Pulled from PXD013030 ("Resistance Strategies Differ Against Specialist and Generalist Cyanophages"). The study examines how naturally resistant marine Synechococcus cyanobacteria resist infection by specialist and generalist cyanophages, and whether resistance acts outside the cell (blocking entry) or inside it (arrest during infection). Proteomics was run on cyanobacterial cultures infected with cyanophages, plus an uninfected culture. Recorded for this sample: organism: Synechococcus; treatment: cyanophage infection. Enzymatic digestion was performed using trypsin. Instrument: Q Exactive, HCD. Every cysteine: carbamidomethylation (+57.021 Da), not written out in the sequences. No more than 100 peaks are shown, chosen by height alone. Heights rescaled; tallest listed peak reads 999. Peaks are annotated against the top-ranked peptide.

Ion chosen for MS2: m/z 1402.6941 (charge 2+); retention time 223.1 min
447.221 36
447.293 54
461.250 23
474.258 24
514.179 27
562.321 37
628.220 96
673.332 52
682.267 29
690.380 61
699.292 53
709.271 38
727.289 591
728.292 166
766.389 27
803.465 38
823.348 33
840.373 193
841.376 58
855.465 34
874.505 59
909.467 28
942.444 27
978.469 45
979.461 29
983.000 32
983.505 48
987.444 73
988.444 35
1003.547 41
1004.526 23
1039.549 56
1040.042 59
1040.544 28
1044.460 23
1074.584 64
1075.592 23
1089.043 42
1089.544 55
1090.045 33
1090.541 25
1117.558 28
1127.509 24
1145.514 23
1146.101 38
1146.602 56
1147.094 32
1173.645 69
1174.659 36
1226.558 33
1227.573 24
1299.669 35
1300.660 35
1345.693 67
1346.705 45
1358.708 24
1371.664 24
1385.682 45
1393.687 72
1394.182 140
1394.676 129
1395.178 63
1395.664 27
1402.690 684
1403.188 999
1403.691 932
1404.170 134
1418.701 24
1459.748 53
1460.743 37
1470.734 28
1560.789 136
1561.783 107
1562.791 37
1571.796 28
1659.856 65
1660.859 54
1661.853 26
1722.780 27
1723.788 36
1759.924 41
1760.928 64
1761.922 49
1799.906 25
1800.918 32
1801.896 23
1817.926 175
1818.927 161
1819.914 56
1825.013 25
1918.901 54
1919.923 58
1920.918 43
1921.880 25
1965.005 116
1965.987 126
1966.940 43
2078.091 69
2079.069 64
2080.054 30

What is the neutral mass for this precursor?
2803.374 Da, found by subtracting 1.00728 from the m/z and multiplying the difference by 2.

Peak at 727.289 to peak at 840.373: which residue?
Spacing 113.084 -> leucine or isoleucine (L/I), residue mass 113.084.

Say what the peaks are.
447.293,y4
562.321,y5
690.380,y6
803.465,y7
874.505,y8
1003.547,y9
1074.584,y10
1173.645,y11
1345.693,y13
1459.748,y14
1560.789,y15
1659.856,y16
1760.928,y17
1817.926,y18
909.467,y18++
1965.005,y19
983.000,y19++
2078.091,y20
1039.549,y20++
1146.101,y22++
514.179,b5
628.220,b6
727.289,b7
840.373,b8
987.444,b9
1044.460,b10
1145.514,b11
1799.906,y18-H2O
1800.918,y18-NH3
709.271,b7-H2O
823.348,b8-NH3
1127.509,b11-H2O
1226.558,b12-H2O
699.292,a7
1393.687,precursor-H2O++
1394.182,precursor-NH3++
1402.690,precursor++
728.292,b7 isotope
841.376,b8 isotope
983.505,y19++ isotope
988.444,b9 isotope
1040.042,y20++ isotope
1040.544,y20++ 2nd isotope
1075.592,y10 isotope
1146.602,y22++ isotope
1147.094,y22++ 2nd isotope
1346.705,y13 isotope
1394.676,precursor-NH3++ isotope
1395.178,precursor-NH3++ 2nd isotope
1403.188,precursor++ isotope
1403.691,precursor++ 2nd isotope
1460.743,y14 isotope
1561.783,y15 isotope
1562.791,y15 2nd isotope
1660.859,y16 isotope
1661.853,y16 2nd isotope
1761.922,y17 isotope
1818.927,y18 isotope

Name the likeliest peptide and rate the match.
1. [Gln->pyro-Glu]-QTGEDNVLFGTVTNGDVAEAIQDATKK | 90%

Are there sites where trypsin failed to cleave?
Number missed: 1, directly after K26.

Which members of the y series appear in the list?
y4, y5, y6, y7, y8, y9, y10, y11, y13, y14, y15, y16, y17, y18, y19, y20 and y22.